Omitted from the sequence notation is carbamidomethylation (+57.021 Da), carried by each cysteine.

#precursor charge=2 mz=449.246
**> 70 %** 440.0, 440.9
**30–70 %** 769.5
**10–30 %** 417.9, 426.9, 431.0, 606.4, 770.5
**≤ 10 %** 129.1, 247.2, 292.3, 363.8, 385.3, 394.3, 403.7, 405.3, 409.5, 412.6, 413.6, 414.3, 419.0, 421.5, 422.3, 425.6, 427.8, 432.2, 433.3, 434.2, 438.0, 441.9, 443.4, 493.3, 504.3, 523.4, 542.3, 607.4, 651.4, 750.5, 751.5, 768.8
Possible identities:
* KYLVSCK | 98%
Modifications: only the fixed ones
Cleavages seen: 4 of 6
Source protein: Acyl-coenzyme A thioesterase 11 (Acot11, Q8VHQ9)
Protein positions: 364-370
Protein's organism: Mus musculus
Order not fixed by the main ion series: S5-K7
Interpreted peaks:
129.1  y1-H2O
247.2  y4²⁺
292.3  b2
385.3  y6²⁺
394.3  y3
405.3  b3
440.0  p-H2O²⁺
493.3  y4
504.3  b4
606.4  y5
607.4  y5 isotope
769.5  y6
770.5  y6 isotope

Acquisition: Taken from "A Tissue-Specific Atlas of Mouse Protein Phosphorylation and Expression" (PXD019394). Species of origin: Mus musculus. Recorded for this sample: run type: fraction series; material: brain; extract: whole proteome, in-gel tryptic digest; fraction: 7. Protease used: trypsin. Instrument: LTQ Orbitrap (fragmentation by CID). Fragment tolerance: 0.5 m/z.